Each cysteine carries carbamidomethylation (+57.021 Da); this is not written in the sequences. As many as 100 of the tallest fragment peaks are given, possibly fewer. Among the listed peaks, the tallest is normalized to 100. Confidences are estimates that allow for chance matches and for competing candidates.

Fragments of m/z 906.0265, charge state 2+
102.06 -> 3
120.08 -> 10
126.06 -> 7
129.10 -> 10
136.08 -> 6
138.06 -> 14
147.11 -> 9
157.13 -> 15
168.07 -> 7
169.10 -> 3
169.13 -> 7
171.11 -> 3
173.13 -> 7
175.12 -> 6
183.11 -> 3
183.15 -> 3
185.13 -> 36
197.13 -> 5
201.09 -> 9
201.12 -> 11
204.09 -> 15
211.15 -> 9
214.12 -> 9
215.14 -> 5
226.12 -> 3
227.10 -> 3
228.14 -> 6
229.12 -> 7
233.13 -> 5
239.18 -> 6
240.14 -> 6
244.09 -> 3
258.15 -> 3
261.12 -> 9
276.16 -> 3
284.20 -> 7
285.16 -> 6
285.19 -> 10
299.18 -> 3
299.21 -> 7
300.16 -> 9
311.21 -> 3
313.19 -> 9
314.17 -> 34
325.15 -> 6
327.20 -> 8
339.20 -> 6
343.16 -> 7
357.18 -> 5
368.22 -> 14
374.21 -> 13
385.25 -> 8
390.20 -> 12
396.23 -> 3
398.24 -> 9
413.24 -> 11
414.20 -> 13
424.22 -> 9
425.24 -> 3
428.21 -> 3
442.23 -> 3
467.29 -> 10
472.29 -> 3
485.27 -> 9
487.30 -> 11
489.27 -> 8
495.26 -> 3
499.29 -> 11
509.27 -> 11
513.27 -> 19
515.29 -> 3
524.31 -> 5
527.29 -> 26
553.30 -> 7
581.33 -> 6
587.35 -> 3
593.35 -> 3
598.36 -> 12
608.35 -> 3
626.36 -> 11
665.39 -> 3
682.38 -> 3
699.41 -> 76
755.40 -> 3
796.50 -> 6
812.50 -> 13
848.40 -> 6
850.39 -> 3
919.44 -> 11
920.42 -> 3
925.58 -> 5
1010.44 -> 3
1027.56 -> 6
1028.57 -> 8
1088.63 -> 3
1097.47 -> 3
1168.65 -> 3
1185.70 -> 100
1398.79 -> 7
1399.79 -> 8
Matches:
1) IAEVGGVPYLLPLVNQ[+0.9840]K [high, 98%]
Chemical formula: C85H139N19O24
Monoisotopic mass: 1810.0240 Da
Precursor error: +8.0 ppm
From protein: Ester hydrolase C11orf54 (C11orf54, Q9H0W9)
Residues whose order the peaks leave open: I1-A2, P8-Y9, P12-L13
Peak assignments: 102.06 Imm-E; 129.10 y1-H2O; 136.08 Imm-Y; 147.11 y1; 157.13 a2; 169.13 int VP-CO; 183.15 int LP-CO; 185.13 b2; 197.13 int VP; 201.09 int AE; 201.12 int EV-CO; 211.15 int LP; 214.12 int VN; 229.12 int EV; 233.13 int PY-CO; 244.09 int NQ[+0.9840]; 258.15 y2-H2O; 261.12 int PY; 276.16 y2; 300.16 int AEV; 313.19 int VGGV; 314.17 b3; 327.20 int LVN; 343.16 int VNQ[+0.9840]; 357.18 int AEVG; 374.21 int PYL; 385.25 a4; 390.20 y3; 413.24 b4; 487.30 int PYLL; 489.27 y4; 499.29 a6; 509.27 b6-H2O; 527.29 b6; 553.30 int PLVNQ[+0.9840]; 593.35 y10^2; 598.36 a7; 608.35 b7-H2O; 626.36 b7; 682.38 y6-NH3; 699.41 y6; 812.50 y7; 925.58 y8; 1185.70 y10

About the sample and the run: Organism: Homo sapiens. Sample details: method: Q Exactive, LC-MS/MS. The proteins had been digested by trypsin. The method of fragmentation was HCD.